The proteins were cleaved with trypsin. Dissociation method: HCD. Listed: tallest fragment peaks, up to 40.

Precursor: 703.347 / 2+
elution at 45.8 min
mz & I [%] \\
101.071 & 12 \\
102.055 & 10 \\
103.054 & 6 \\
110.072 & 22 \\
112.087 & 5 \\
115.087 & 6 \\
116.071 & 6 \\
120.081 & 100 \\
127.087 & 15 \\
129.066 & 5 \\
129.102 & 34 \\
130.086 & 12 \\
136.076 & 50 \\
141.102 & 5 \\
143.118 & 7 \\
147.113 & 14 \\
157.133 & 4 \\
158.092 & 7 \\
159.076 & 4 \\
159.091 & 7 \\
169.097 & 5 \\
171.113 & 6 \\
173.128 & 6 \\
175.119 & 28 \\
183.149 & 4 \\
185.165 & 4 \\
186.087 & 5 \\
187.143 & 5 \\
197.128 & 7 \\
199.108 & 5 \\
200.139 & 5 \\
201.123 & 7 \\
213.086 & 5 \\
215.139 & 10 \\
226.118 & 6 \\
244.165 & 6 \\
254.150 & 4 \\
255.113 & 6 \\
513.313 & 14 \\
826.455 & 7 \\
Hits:
* [Gln->pyro-Glu]-QSYFANAQPLQR [very likely]
Explained intensity: 49% | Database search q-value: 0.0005 | Order not fixed by the main ion series: Q1-A5, N6-Q8, P9-Q11
Assigned peaks: 101.071 [immonium Q]; 112.087 [immonium R-NH3]; 120.081 [immonium F]; 136.076 [immonium Y]; 158.092 [y1-NH3]; 175.119 [y1]; 186.087 [AN internal]; 226.118 [QP internal]; 513.313 [y4]; 826.455 [y7]